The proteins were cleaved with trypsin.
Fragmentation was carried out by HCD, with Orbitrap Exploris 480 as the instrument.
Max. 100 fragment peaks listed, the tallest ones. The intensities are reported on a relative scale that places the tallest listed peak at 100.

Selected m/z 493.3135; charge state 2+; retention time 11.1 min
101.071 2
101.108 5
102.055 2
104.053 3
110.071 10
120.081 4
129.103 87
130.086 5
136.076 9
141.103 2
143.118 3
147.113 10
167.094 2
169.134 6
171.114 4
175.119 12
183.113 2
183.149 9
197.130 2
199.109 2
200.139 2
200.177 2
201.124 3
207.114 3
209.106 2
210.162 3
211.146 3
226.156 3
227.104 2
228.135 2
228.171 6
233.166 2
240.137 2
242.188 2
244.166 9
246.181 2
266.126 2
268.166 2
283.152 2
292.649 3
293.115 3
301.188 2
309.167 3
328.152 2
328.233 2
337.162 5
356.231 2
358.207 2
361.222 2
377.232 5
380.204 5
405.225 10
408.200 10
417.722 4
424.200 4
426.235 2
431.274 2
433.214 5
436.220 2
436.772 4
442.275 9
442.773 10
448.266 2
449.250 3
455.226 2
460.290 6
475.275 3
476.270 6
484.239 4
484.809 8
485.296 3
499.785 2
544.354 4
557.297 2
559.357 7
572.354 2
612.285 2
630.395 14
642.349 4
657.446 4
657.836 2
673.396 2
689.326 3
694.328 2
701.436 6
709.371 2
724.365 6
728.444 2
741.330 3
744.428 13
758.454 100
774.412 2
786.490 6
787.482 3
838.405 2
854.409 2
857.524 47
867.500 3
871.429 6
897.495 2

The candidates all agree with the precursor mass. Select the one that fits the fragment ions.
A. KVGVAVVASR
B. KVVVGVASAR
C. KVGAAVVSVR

C - KVGAAVVSVR. Number of matched b and y ions: 5 for A, 4 for B and 10 for C.

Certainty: almost certain, 99%
Peak assignments: 101.108 -> a1, 175.119 -> y1, 200.177 -> a2, 210.162 -> b2-18, 211.146 -> b2-17, 228.135 -> internal VGA, 228.171 -> b2, 268.166 -> b3-17, 356.231 -> b4, 361.222 -> y3, 442.275 -> y4-18, 460.290 -> y4, 559.357 -> y5, 630.395 -> y6, 701.436 -> y7, 758.454 -> y8, 857.524 -> y9